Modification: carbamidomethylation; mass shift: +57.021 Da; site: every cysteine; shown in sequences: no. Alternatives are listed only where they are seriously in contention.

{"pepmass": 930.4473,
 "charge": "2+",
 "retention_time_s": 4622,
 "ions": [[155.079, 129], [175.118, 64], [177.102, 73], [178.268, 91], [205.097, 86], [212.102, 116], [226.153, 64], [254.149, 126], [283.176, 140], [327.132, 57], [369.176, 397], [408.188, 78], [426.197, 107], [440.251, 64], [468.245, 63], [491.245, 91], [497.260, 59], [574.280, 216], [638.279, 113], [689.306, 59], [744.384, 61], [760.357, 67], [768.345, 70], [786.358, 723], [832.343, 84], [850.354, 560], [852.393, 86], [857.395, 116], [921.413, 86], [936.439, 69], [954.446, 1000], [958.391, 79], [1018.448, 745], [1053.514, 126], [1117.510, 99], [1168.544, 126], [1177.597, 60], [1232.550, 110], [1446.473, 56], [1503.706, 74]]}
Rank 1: GFIGPGVDVPAPDM[Oxidation]GTGEK [90%]
Precursor mass error: +1.6 ppm
Bonds covered: 8 of 18
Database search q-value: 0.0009
Protein: glutamate dehydrogenase [NAD(P)(+)] (g.38280, A0A1B6EWB4)
Order taken from the database: G1-F2, I3-V7, P12-D13, G15-K19
Peak assignments: 491.245: y5; 638.279: y6; 850.354: y8; 921.413: y9; 1018.448: y10; 1117.510: y11; 1232.550: y12; 205.097: b2; 574.280: y6-CH4SO; 689.306: y7-CH4SO; 786.358: y8-CH4SO; 832.343: y8-H2O; 857.395: y9-CH4SO; 954.446: y10-CH4SO; 1053.514: y11-CH4SO; 1168.544: y12-CH4SO; 177.102: a2; 212.102: int GPG; 254.149: int PGV; 369.176: int PGVD; 468.245: int PGVDV

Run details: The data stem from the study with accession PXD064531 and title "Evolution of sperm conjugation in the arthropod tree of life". The sample: organism: Cuerna striata; material: spermatostyles (pooled from several males); extract: SDS-PAGE gel slice, in-gel tryptic digest; fraction: gel slice 2. Protease for the digest: trypsin. The instrument in this experiment was Orbitrap Fusion Lumos.